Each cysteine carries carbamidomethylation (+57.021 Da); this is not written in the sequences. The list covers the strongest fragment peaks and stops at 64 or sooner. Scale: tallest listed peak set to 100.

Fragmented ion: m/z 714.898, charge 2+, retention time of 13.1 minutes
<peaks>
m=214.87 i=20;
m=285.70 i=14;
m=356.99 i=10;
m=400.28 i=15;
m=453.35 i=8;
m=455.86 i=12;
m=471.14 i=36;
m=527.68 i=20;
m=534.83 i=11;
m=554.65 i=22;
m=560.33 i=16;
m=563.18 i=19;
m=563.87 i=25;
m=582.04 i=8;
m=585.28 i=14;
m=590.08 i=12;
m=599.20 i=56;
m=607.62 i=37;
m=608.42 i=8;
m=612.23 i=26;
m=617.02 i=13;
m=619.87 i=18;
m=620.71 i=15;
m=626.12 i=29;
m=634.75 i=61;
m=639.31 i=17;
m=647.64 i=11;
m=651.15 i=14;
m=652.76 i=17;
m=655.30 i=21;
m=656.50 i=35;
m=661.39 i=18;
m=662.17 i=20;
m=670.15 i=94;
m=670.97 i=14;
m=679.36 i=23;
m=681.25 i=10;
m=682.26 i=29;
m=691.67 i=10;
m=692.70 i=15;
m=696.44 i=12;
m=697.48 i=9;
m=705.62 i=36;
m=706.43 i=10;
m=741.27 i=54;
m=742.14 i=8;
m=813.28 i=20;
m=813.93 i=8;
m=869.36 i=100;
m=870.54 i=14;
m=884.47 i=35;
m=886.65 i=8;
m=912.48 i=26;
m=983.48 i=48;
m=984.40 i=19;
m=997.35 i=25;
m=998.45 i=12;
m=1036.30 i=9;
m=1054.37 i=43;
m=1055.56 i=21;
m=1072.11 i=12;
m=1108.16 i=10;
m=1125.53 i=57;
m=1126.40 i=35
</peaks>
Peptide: TLAAIRDQKEAAAA, 0.99
Mods: none
Molecular formula: C60H105N19O21
Matched intensity: 37%
Bonds covered: 8 of 13
Stretches of unproven order: T1-L2, I5-R6, E10-A11
Matched peaks: 214.87 b2; 356.99 b4; 599.20 b11(2+); 607.62 y12(2+); 626.12 b6; 634.75 b12(2+); 670.15 b13(2+) or y7-H2O; 705.62 precursor-H2O(2+); 741.27 b7; 742.14 b7 13C; 869.36 b8; 870.54 b8 13C; 997.35 b9; 998.45 b9 13C

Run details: Enzymatic digestion was performed using trypsin. The peptide ions were fragmented by CID; the mass spectrometer was LTQ Orbitrap. Fragment masses are of low resolution, good to about 0.5 m/z.